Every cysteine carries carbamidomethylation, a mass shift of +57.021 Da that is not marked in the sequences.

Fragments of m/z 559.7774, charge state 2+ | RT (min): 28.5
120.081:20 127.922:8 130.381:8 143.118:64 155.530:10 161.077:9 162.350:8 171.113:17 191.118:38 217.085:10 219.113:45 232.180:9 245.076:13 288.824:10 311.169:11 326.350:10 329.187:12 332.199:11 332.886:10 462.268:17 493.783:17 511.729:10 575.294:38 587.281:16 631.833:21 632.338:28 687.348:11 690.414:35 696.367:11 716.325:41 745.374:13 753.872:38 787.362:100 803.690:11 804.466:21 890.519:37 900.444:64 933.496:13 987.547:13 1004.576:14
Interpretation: AFLAEERPDA
Probability correct: 0.85
Modifications: none
Chemical formula: C49H75N13O17
Calculated monoisotopic mass: 1117.5404 Da
Explained intensity: 38%
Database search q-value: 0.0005
Organism: Ferrimicrobium acidiphilum
Neutral mass: 1117.540 Da
What each peak is:
587.281 y5
716.325 y6
787.362 y7
900.444 y8
219.113 b2
332.199 b3
191.118 a2
120.081 immonium F

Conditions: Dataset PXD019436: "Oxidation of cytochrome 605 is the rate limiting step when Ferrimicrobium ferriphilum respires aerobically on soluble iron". The analysed material came from Ferrimicrobium acidiphilum DSM 19497. Cells lysed in 1% SDS with sonication, reduced with TCEP, alkylated with iodoacetamide, chloroform-methanol precipitated, trypsin digested, SepPak cleaned, basic reverse phase fractionated into 12 fractions; nano C18 LC on Orbitrap Fusion, DDA HCD. Recorded for this sample: strain: DSM 19497; material: cells. Proteins were subjected to digestion with trypsin. Recorded with HCD fragmentation (instrument: Orbitrap Fusion).